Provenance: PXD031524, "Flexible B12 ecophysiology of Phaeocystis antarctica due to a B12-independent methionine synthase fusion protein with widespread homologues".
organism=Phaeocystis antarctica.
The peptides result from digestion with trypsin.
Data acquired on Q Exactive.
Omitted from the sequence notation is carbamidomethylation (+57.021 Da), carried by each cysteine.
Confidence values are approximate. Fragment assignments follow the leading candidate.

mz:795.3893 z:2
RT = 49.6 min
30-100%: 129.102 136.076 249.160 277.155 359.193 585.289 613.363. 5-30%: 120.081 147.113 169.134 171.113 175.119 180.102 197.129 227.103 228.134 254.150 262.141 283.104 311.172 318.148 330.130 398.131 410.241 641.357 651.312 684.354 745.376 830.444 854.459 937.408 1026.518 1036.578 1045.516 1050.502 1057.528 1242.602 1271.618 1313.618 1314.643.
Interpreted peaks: 129.102 (y1-H2O) | 136.076 (imm. Y) | 147.113 (y1) | 169.134 (VP-CO internal) | 171.113 (GL internal) | 197.129 (VP internal) | 227.103 (PE internal) | 249.160 (a2) | 262.141 (y2) | 277.155 (b2) | 359.193 (y3) | 585.289 (y5) | 684.354 (y6) | 854.459 (y8) | 1026.518 (y10) | 1242.602 (y12) | 1313.618 (y13)
Sequences that fit:
* YIADTGDGLVPEPDK (almost certain)
Molecular formula: C70H108N16O26
Monoisotopic mass: 1588.7621 Da
Mass error: +1.2 ppm
Bond coverage: 9 of 14